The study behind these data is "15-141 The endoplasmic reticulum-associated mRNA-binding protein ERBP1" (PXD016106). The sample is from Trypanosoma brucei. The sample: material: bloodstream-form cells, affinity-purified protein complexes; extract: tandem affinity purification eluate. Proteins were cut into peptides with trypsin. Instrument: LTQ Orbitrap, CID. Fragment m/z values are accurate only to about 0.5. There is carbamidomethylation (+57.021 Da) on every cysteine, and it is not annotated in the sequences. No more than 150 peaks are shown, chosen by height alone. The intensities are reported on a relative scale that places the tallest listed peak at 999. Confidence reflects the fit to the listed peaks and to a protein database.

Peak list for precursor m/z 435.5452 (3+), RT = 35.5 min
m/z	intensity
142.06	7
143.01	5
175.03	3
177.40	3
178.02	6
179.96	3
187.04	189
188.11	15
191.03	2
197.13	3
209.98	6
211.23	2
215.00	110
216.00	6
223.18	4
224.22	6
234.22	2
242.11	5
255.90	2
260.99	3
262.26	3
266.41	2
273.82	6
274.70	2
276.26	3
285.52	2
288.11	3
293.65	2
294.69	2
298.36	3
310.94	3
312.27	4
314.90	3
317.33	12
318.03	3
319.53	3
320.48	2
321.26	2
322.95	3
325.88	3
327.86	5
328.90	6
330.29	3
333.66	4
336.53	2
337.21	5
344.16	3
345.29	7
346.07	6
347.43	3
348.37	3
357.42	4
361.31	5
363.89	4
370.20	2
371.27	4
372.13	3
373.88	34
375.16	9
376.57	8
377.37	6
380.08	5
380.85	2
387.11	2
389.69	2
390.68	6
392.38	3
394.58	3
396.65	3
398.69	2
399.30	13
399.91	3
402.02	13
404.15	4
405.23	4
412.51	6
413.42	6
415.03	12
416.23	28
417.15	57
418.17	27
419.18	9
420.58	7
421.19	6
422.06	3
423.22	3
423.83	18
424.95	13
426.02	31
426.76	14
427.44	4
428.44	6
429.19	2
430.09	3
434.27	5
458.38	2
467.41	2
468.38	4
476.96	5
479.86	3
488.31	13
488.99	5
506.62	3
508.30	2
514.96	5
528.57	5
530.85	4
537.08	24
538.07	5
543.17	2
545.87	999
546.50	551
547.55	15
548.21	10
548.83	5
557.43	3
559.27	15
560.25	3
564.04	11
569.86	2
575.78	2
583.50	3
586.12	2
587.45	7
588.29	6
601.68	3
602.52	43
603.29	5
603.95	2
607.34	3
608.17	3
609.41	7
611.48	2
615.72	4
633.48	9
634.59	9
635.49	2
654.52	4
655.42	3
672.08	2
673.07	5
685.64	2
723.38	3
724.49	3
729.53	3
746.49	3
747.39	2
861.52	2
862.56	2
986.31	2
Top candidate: TIDNDLSFSHR
Confidence in the match: very strong
Also possible: nothing close
Modified residues: none; Precursor error: -1.5 ppm; Share of listed intensity explained: 72%; Bond coverage: 4 of 10; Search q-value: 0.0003; Protein: ATP-dependent 6-phosphofructokinase (pfk, O15648); Organism: Trypanosoma brucei; Neutral mass: 1303.614 Da; Order not fixed by the main ion series: D3-D5, L6-S7, F8-R11
Annotation:
545.87	y9²⁺
546.50	y4
187.04	a2
215.00	b2
602.52	y10²⁺
373.88	y6²⁺
416.23	a4
547.55	y4 isotope